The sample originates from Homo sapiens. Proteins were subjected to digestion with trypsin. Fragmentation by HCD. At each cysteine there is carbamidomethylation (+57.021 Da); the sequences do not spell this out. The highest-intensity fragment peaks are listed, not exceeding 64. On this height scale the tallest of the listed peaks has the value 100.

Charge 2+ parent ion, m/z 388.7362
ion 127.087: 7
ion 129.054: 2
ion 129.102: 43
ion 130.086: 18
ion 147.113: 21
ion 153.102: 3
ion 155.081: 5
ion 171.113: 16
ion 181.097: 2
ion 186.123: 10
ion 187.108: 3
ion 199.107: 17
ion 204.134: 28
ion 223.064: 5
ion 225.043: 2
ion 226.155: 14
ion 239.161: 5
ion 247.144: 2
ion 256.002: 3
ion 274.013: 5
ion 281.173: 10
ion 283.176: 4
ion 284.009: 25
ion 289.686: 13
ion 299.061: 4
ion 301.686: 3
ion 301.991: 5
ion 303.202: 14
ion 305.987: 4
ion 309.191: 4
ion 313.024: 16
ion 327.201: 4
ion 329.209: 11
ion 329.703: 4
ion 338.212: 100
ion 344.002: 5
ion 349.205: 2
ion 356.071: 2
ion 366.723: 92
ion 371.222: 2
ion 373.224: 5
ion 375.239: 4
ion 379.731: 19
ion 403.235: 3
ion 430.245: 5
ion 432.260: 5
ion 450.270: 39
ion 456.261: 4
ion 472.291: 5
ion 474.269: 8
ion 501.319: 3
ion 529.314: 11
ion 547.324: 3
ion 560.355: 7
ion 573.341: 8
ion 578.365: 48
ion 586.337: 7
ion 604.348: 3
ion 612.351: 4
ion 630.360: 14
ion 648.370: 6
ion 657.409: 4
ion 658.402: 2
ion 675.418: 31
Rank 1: TPKFVGK
ID confidence: 99%
Chemical formula: C37H61N9O9 | Theoretical neutral mass: 775.4592 Da | Precursor mass error: -1.8 ppm | Explained intensity: 68% | Protein's organism: Homo sapiens | Measured neutral mass: 775.458 Da | Order taken from the database: none
Matched peaks:
147.113	y(1)
204.134	y(2)
303.202	y(3)
450.270	y(4)
578.365	y(5)
289.686	y(5)++
675.418	y(6)
338.212	y(6)++
199.107	b(2)
327.201	b(3)
474.269	b(4)
573.341	b(5)
630.360	b(6)
129.102	y(1)-H2O
130.086	y(1)-NH3
186.123	y(2)-H2O
187.108	y(2)-NH3
432.260	y(4)-H2O
281.173	y(5)-NH3++
329.703	y(6)-NH3++
181.097	b(2)-H2O
309.191	b(3)-H2O
456.261	b(4)-H2O
612.351	b(6)-H2O
171.113	a(2)
379.731	precursor-H2O++
226.155	int. PK
247.144	int. FV
373.224	int. PKF
375.239	int. KFV
472.291	int. PKFV
529.314	int. PKFVG